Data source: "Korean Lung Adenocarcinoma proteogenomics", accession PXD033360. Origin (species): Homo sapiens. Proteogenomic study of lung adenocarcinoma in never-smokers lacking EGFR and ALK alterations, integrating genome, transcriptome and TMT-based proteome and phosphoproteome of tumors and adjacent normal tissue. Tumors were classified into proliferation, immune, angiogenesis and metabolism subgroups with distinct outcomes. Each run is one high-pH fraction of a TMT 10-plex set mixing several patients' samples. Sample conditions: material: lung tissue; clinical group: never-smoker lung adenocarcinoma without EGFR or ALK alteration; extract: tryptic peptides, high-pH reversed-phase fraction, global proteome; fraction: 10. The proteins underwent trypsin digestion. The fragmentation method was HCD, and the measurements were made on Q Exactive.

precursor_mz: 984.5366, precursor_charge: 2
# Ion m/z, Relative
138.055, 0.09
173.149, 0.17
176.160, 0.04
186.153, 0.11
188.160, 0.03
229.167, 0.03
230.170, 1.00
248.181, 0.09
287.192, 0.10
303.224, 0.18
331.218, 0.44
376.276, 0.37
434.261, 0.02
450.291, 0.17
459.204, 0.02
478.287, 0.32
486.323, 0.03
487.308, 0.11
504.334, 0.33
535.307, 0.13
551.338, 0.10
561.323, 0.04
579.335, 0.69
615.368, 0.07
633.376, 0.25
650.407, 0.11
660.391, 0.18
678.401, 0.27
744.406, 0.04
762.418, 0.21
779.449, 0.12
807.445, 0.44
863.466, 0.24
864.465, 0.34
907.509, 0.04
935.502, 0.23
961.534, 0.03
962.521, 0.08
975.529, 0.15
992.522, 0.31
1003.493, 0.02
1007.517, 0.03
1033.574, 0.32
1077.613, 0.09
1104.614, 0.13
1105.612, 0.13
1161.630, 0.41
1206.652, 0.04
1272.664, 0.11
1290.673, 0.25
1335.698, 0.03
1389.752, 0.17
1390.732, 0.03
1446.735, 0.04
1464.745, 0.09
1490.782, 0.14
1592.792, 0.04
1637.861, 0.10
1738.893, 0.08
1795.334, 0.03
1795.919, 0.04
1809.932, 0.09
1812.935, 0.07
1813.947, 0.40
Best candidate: [TMT6plex]-TFTVEGAGLTEEQK[TMT6plex]
P(correct): 0.99
PTMs: a TMT 6/10/11-plex tag on the N-terminus and a TMT 6/10/11-plex tag on K14; Elemental formula: C81[13C]8H144N18[15N]2O29; Precursor error: -1.6 ppm; Matched intensity: 84%; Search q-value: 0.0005
Assigned peaks:
| m/z | ion |
|---|---|
| 230.17 | intact tag |
| 303.22 | a1+ |
| 331.22 | b1+ |
| 376.28 | y1+ |
| 450.29 | a2+ |
| 478.29 | b2+ |
| 486.32 | y2-H2O+ |
| 487.31 | y2-NH3+ |
| 504.33 | y2+ |
| 551.34 | a3+ |
| 561.32 | b3-H2O+ |
| 579.34 | b3+ |
| 615.37 | y3-H2O+ |
| 633.38 | y3+ |
| 650.41 | a4+ |
| 660.39 | b4-H2O+ |
| 678.40 | b4+ |
| 744.41 | y4-H2O+ |
| 762.42 | y4+ |
| 779.45 | a5+ |
| 807.45 | b5+ |
| 863.47 | y5+ |
| 864.47 | b6+ |
| 907.51 | a7+ |
| 935.50 | b7+ |
| 975.53 | p-H2O++ |
| 992.52 | b8+ |
| 1033.57 | y7+ |
| 1077.61 | a9+ |
| 1104.61 | y8+ |
| 1105.61 | b9+ |
| 1161.63 | y9+ |
| 1206.65 | b10+ |
| 1272.66 | y10-H2O+ |
| 1290.67 | y10+ |
| 1335.70 | b11+ |
| 1389.75 | y11+ |
| 1446.74 | b12-H2O+ |
| 1464.75 | b12+ |
| 1490.78 | y12+ |
| 1592.79 | b13+ |
| 1637.86 | y13+ |